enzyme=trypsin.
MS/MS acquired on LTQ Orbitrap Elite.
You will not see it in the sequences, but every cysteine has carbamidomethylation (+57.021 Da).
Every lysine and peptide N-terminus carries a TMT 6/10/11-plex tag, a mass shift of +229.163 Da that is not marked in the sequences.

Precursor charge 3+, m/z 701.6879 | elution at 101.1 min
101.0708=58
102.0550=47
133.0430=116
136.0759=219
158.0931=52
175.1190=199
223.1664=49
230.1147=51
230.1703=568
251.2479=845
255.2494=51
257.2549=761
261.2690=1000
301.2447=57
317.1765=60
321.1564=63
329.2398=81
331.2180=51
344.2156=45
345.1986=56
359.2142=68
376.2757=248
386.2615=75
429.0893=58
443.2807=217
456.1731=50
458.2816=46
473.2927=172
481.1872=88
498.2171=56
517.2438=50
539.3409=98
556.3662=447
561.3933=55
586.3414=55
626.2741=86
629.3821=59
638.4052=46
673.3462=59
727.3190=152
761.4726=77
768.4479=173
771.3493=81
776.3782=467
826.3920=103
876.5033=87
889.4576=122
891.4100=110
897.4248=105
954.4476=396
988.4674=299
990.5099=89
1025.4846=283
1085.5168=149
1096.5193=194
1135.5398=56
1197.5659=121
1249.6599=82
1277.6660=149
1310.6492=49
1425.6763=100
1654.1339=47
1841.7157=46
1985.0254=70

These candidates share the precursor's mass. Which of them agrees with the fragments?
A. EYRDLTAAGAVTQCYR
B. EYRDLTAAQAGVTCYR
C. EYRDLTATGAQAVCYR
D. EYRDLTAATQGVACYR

A

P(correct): 0.99
Assignments:
175.1190: y1 +R
498.2171: y3 +CY
626.2741: y4 +Q
727.3190: y5 +T
826.3920: y6 +V
897.4248: y7 +A
954.4476: y8 +G
1025.4846: y9 +A
1096.5193: y10 +A
1197.5659: y11 +T
1310.6492: y12 +L
1425.6763: y13 +D
359.2142: b1 +E
1277.6660: b10
158.0931: y1-17
321.1564: y2-17
481.1872: y3-17
776.3782: b4-17
889.4576: b5-17
990.5099: b6-17
331.2180: a1
101.0708: Q immonium
102.0550: E immonium
133.0430: C(cam) immonium
136.0759: Y immonium
230.1703: intact tag